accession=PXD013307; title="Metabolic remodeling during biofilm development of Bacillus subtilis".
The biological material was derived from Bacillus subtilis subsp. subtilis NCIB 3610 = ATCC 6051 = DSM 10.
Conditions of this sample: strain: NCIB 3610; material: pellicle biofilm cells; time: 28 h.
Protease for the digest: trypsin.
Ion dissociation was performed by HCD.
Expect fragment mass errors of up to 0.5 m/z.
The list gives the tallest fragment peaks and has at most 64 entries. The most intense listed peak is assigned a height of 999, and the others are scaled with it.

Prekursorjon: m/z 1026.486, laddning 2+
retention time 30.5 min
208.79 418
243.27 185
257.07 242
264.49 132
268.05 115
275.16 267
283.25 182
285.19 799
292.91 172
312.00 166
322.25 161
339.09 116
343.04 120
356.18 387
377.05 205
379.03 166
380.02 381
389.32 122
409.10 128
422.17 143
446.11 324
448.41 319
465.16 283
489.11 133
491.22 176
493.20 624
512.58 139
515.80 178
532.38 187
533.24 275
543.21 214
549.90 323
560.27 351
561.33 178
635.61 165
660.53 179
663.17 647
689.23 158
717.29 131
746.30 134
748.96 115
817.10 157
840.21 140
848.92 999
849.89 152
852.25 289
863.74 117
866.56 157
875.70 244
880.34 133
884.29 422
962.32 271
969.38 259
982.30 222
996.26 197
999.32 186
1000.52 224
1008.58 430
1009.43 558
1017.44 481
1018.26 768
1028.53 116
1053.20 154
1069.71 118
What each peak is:
a3 or y2-18 257.07
b3-17 268.05
y2 275.16
b3 285.19
b4-17 339.09
b4 356.18
y3 389.32
y4 446.11
a5 465.16
b5 493.20
b6-17 533.24
y5-17 543.21
y5 560.27
b7 663.17
y6 689.23
b8-18 746.30
y14^2 848.92
y7 852.25
y15^2 884.29
y17^2 969.38
y8 999.32
precursor-18^2 1017.44
precursor-17^2 1018.26
Candidate: NGLAHGLTC[Carbamidomethyl]EFYENGNKK
Assignment confidence: confident, 99%
Formula: C88H134N26O29S; Calculated monoisotopic mass: 2050.9531 Da; Share of listed intensity explained: 51%; Protein match: Immunity protein YwqK (ywqK, P96723); Location: 62-79; Observed mass: 2050.957 Da; Residues whose order the peaks leave open: G2-L3, G6-L7, T8-E10